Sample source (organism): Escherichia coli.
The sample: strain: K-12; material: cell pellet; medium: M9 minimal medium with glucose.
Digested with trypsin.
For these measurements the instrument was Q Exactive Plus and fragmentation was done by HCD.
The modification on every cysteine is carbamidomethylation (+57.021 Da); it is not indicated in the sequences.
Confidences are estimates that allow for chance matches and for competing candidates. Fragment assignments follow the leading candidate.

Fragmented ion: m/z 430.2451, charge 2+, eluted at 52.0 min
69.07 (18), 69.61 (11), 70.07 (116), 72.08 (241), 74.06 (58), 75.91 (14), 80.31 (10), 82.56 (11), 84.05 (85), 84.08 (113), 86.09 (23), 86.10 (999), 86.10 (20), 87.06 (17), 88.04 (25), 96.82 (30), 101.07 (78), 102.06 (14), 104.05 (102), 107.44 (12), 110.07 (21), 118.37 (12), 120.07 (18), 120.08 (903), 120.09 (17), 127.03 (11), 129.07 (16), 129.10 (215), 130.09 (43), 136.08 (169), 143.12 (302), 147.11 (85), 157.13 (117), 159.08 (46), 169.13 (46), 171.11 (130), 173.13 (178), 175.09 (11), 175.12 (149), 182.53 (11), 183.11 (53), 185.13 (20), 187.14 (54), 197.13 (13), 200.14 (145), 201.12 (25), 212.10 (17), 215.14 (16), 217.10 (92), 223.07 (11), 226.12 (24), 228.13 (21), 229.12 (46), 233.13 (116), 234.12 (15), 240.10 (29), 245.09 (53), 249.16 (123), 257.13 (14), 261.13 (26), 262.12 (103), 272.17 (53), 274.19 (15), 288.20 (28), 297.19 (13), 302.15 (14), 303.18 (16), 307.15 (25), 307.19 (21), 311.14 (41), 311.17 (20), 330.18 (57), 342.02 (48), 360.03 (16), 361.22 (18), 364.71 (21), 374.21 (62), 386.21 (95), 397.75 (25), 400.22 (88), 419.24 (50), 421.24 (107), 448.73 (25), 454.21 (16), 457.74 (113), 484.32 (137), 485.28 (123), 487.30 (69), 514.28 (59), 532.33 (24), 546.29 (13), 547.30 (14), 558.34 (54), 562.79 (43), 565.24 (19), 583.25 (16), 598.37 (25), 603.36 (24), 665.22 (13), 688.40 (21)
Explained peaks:
y1 +R 175.12
y2 +Q 303.18
y3 +A 374.21
y4 +L 487.30
y5 +A 558.34
b2 +IG 171.11
b3 +M 302.15
a2 143.12
precursor-H2O²⁺ 421.24
Imm-Q-NH3 84.05
Imm-L/I 86.10
Imm-Q 101.07
Imm-M 104.05
Sequence: IGMALAQR
Confidence in the match: 0.99
Close rivals: nothing close
Mass error: +1.3 ppm; Bonds covered: 6 of 7; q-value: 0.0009; From protein: Glyoxylate/hydroxypyruvate reductase B (tkrA, P58220); Measured neutral mass: 858.476 Da